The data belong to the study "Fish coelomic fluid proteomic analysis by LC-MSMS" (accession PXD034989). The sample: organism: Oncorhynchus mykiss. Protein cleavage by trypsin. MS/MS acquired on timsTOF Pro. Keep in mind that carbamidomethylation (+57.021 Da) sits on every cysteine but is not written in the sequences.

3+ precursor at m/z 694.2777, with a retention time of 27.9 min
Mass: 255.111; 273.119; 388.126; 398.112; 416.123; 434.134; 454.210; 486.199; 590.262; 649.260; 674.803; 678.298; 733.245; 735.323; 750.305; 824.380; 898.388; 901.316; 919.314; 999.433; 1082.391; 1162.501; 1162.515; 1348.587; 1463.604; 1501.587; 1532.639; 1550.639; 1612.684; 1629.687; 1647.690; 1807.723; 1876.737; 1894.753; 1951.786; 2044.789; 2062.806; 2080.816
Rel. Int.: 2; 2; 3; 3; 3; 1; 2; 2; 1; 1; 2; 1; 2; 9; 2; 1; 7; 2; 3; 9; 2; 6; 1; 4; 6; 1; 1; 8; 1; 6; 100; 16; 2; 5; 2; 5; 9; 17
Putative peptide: EGSCPSDWYTYGSHCFK
Posterior probability: 99%
Modifications: only the fixed ones | Molecular formula: C91H121N23O30S2 | Theoretical neutral mass: 2079.8091 Da | Bond coverage: 13 of 16 | Precursor neutral mass: 2079.811 Da
Annotated peaks: 454.210 [y3] | 678.298 [y5] | 735.323 [y6] | 898.388 [y7] | 999.433 [y8] | 1162.501 [y9] | 1348.587 [y10] | 1463.604 [y11] | 1550.639 [y12] | 1647.690 [y13] | 1807.723 [y14] | 1894.753 [y15] | 1951.786 [y16] | 434.134 [b4] | 733.245 [b7] | 919.314 [b8] | 1082.391 [b9] | 1532.639 [y12-H2O] | 1629.687 [y13-H2O] | 1876.737 [y15-H2O] | 416.123 [b4-H2O] | 901.316 [b8-H2O] | 2080.816 [parent] | 486.199 [internal PSDW] | 649.260 [internal PSDWY] | 750.305 [internal PSDWYT]